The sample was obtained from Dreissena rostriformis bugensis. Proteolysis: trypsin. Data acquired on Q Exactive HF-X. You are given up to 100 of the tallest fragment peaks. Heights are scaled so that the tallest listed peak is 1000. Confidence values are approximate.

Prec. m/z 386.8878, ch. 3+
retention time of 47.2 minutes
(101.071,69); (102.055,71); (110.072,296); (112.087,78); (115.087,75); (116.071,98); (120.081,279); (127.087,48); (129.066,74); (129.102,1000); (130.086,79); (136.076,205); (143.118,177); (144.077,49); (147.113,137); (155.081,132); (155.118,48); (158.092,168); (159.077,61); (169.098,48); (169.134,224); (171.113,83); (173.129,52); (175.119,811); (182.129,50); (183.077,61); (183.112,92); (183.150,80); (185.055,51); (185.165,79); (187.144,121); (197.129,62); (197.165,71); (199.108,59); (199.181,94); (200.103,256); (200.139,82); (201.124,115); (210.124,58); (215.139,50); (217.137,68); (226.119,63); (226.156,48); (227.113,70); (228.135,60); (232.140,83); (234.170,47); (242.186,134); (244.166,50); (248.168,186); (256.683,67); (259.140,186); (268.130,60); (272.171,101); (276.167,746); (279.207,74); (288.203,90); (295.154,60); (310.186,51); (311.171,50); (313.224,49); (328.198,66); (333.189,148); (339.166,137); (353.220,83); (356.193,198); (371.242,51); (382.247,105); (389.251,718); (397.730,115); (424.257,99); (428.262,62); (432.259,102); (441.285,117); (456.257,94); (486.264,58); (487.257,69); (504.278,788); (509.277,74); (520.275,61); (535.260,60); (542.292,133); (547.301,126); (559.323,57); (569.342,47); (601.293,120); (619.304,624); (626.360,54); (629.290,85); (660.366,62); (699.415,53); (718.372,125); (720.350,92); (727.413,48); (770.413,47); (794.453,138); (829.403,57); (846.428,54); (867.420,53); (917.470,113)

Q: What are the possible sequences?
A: LKAQVDDLTR
Conf.: 98%

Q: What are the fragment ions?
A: 175.12 (y1) | 276.17 (y2) | 389.25 (y3) | 504.28 (y4) | 619.30 (y5) | 718.37 (y6) | 846.43 (y7) | 917.47 (y8) | 242.19 (b2) | 313.22 (b3) | 441.29 (b4) | 770.41 (b7) | 158.09 (y1-NH3) | 259.14 (y2-NH3) | 371.24 (y3-H2O) | 486.26 (y4-H2O) | 487.26 (y4-NH3) | 601.29 (y5-H2O) | 829.40 (y7-NH3) | 424.26 (b4-NH3) | 328.20 (KAQ internal) | 101.07 (Q immonium) | 112.09 (R-NH3 immonium)